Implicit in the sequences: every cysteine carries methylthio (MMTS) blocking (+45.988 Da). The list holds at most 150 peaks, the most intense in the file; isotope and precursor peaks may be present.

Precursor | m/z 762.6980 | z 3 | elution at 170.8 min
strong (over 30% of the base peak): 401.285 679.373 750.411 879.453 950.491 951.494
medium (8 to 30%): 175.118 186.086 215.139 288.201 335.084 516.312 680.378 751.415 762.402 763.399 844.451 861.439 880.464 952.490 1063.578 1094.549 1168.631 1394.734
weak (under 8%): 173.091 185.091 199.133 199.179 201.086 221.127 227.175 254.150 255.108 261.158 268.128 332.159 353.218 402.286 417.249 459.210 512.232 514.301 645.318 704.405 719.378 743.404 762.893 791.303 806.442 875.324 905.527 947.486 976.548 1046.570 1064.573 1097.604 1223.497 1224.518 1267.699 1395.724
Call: ANCVDEITPSFIAEAYDLLR
ID confidence: firm
PTMs: only the fixed ones
Chemical formula: C100H156N24O33S2
Theoretical neutral mass: 2285.0708 Da
Mass error: +0.6 ppm
Bonds covered: 13 of 19
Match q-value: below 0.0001
Source protein: DNA replication licensing factor MCM6 (MCM6, P53091)
Protein positions: 813-832
Species: Saccharomyces cerevisiae
Neutral mass: 2285.072 Da
Stretches of unproven order: A1-N2, V4-I7, P9-F11
What each peak is:
y8: 950.491
y7: 879.453
y5: 679.373
y6: 750.411
y8 isotope: 951.494
y3: 401.285
b2: 186.086
y7 isotope: 880.464
y4: 516.312
y1: 175.118
y9: 1063.578
y5 isotope: 680.378
y12: 1394.734
b3: 335.084
y6 isotope: 751.415
y2: 288.201
y7-H2O: 861.439
y8 2nd isotope: 952.490
int(IT): 215.139
b7: 791.303
int(LL-CO): 199.179
int(DEIT): 459.210
b8-NH3: 875.324
int(PSFIAE): 645.318
y9 isotope: 1064.573
int(LL): 227.175
int(AE-CO): 173.091
int(PSF): 332.159
int(AE): 201.086
y3 isotope: 402.286
b11: 1223.497
int(FI): 261.158
int(PS): 185.091

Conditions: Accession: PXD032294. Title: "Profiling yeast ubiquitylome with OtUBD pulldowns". Sample species: Saccharomyces cerevisiae. Sample details: material: whole cell lysate, affinity pulldown eluate; medium: YPD; time: mid-exponential phase. enzyme=trypsin. Run on Q Exactive.